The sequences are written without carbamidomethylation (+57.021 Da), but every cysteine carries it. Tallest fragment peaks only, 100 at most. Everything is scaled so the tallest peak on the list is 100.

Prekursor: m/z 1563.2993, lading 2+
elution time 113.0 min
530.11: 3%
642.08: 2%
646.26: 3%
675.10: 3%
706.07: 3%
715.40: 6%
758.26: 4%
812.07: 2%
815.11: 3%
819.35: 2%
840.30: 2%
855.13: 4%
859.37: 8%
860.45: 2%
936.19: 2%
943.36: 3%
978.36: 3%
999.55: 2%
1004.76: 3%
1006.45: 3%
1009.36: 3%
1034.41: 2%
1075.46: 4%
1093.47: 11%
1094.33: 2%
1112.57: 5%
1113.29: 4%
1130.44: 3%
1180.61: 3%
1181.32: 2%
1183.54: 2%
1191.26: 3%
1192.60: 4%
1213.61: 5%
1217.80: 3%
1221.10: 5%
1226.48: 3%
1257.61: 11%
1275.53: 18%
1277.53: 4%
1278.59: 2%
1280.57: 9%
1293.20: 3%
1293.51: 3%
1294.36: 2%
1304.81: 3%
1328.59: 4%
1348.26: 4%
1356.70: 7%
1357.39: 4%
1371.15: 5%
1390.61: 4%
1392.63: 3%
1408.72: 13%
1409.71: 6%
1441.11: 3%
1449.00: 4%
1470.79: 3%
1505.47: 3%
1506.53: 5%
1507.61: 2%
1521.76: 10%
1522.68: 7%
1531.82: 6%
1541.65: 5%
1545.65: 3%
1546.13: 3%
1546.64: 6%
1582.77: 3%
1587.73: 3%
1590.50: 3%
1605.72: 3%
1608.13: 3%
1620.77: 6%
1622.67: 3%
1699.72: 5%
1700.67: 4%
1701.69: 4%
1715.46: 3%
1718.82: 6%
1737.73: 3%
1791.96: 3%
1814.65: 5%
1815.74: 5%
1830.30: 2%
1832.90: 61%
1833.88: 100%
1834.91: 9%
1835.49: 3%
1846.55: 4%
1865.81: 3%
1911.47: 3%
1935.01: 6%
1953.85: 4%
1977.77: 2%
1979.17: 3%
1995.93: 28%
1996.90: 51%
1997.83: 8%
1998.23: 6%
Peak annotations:
mz,ion
1832.90,y18
1995.93,y19
1275.53,b13-H2O
1408.72,y14
1093.47,y11
1521.76,y15
859.37,b9 or y9
1522.68,y15 13C
1718.82,y17-NH3
1620.77,y16
1409.71,y14 13C
1112.57,b12-H2O
1699.72,b17-H2O
1075.46,y11-H2O
1700.67,b17-H2O 13C
1192.60,y12
1130.44,b12
1587.73,b16-NH3
646.26,a7
1293.51,b13
1006.45,y10
1294.36,b13 13C
1094.33,y11 13C
ID: LGGADFLGQGTLYPDVIESVSFTGGPSVTIK, 99%
PTMs: none
Elemental formula: C142H221N33O46
Theoretical neutral mass: 3124.5968 Da
Precursor error: -4.1 ppm
Share of listed intensity explained: 33%
Backbone bonds with an ion: 8 of 30
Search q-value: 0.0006
Measured neutral mass: 3124.584 Da
Residues whose order the peaks leave open: L1-L12, P14-D15, E18-S19, F22-K31

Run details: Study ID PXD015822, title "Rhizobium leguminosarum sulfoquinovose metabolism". Sample origin: Rhizobium cf. leguminosarum. Experimental condition: material: whole cell lysate; treatment: sulfoquinovose. Proteolysis: trypsin. Spectra were recorded on LTQ Orbitrap Elite using CID fragmentation. Low-resolution MS/MS; allow 0.5 m/z on fragment masses.